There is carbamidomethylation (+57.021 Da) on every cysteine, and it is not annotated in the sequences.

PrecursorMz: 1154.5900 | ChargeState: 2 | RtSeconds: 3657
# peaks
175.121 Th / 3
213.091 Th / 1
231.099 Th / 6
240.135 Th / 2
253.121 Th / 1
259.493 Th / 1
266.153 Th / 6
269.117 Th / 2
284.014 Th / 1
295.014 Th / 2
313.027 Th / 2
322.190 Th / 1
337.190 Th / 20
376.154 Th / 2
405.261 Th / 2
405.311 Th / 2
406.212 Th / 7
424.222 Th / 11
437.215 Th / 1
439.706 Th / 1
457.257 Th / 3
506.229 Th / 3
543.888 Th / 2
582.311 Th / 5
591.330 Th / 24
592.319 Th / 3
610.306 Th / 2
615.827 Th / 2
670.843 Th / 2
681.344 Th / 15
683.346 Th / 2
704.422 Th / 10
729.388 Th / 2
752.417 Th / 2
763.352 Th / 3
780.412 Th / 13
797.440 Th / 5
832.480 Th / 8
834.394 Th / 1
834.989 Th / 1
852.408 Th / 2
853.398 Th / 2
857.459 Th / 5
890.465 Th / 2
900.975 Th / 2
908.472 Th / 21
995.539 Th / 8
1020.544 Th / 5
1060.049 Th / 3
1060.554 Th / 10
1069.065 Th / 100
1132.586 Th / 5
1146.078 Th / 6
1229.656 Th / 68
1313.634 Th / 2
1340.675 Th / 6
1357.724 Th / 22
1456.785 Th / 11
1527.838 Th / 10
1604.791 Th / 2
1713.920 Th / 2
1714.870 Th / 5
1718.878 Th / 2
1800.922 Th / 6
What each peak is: 175.121 -> y1; 240.135 -> internal PAA; 266.153 -> internal PPA; 269.117 -> b2; 322.190 -> y2; 337.190 -> internal PPAA; 424.222 -> internal PPAAS; 437.215 -> b4; 591.330 -> y5; 610.306 -> internal PPAASW; 670.843 -> y11-NH3^2; 704.422 -> y6; 763.352 -> b7-H2O; 832.480 -> y7; 834.394 -> b8-H2O; 852.408 -> b8; 857.459 -> y14^2; 900.975 -> y15^2; 995.539 -> y8; 1020.544 -> y18^2; 1060.049 -> y19-H2O^2; 1060.554 -> y19-NH3^2; 1069.065 -> y19^2; 1132.586 -> y9; 1146.078 -> precursor-NH3^2; 1229.656 -> y10; 1313.634 -> b12; 1340.675 -> y11-NH3; 1357.724 -> y11; 1456.785 -> y12; 1527.838 -> y13; 1604.791 -> b14; 1713.920 -> y14; 1800.922 -> y15
Interpretation: (ac)-EPPAASWAVQPHYQLPTAFR, 0.99
Precursor error: +9.4 ppm
Matched intensity: 76%
Backbone bonds with an ion: 16 of 19
Source protein: Xaa-Arg dipeptidase (PM20D2, Q8IYS1)
Position in protein: 69-88
Neutral mass: 2307.165 Da
Order not shown by the fragments: P3-A4, P16-A18

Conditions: The sample derives from Homo sapiens. Proteolysis was carried out with trypsin. Fragmentation = HCD.